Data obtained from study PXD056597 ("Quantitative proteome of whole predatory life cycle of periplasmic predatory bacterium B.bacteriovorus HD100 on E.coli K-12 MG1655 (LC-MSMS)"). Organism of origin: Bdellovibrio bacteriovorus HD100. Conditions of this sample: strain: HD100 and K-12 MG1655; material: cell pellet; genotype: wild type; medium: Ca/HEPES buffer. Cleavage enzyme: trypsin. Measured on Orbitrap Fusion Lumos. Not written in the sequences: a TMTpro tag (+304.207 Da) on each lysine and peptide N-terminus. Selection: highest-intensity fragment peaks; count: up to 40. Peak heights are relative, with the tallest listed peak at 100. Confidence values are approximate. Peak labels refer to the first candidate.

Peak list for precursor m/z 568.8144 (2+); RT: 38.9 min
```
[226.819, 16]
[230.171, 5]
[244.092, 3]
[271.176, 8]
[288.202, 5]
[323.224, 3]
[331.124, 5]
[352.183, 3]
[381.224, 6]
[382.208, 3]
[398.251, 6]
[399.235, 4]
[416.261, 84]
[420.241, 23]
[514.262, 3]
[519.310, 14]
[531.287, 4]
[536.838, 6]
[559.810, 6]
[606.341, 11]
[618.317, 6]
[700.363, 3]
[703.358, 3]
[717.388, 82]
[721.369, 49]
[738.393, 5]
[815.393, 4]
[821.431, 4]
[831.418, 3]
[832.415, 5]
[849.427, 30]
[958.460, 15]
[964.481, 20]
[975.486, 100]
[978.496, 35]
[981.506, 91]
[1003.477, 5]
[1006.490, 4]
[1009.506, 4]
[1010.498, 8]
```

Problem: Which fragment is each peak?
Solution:
  288.202 y2
  416.261 y3
  531.287 y4
  618.317 y5
  717.388 y6
  420.241 b1
  519.310 b2
  606.341 b3
  721.369 b4
  849.427 b5
  271.176 y2-NH3
  398.251 y3-H2O
  399.235 y3-NH3
  514.262 y4-NH3
  700.363 y6-NH3
  703.358 b4-H2O
  831.418 b5-H2O
  821.431 a5
  559.810 precursor-H2O++
  244.092 int. DQ
  331.124 int. SDQ

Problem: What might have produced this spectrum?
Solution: DVSDQIR
Match probability: 99%
Could also be: none

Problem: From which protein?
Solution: SsrA-binding protein (smpB, Q6MQ46), residues 139 to 145.

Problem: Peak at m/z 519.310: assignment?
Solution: The peak at m/z 519.310 comes from b2, that is, the first 2 residues (DV), charge 1+.

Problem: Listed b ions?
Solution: b1, b2, b3, b4 and b5.